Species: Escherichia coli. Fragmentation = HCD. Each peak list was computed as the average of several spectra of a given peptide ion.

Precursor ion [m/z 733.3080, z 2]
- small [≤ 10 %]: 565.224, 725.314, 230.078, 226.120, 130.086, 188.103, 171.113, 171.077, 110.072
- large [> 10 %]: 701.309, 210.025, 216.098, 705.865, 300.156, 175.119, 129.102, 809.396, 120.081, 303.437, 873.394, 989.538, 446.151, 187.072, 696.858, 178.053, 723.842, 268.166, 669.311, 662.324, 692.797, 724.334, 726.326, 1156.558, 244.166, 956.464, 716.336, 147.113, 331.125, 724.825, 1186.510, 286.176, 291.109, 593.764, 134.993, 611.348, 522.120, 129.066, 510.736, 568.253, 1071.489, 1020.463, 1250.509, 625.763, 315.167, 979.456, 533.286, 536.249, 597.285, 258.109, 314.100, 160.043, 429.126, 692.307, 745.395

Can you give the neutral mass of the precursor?
1464.601 Da, where the mass equals 2 times (m/z − 1.00728).

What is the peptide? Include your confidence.
TNDDFFEM[Oxidation]M[Oxidation]KR, 0.99

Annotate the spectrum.
imm F = 120.081, y1 = 175.119, a2 = 188.103, b2 = 216.098, b3-NH3 = 314.100, b3 = 331.125, b4-NH3 = 429.126, b4 = 446.151, y7++ = 510.736, y4-CH4SO = 533.286, y8-CH4SO++ = 536.249, y8++ = 568.253, y9-CH4SO++ = 593.764, y4 = 597.285, y9++ = 625.763, y5-CH4SO = 662.324, precursor-CH4SO++ = 701.309, y5 = 726.326, y6-CH4SO = 809.396, y6 = 873.394, y7-CH4SO = 956.464, y7 = 1020.463, y8-CH4SO = 1071.489, y9-CH4SO = 1186.510, y9 = 1250.509

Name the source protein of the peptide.
Transcription termination factor Rho (rho, P0AG30), residues 408 to 418.

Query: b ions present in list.
b2, b3 and b4.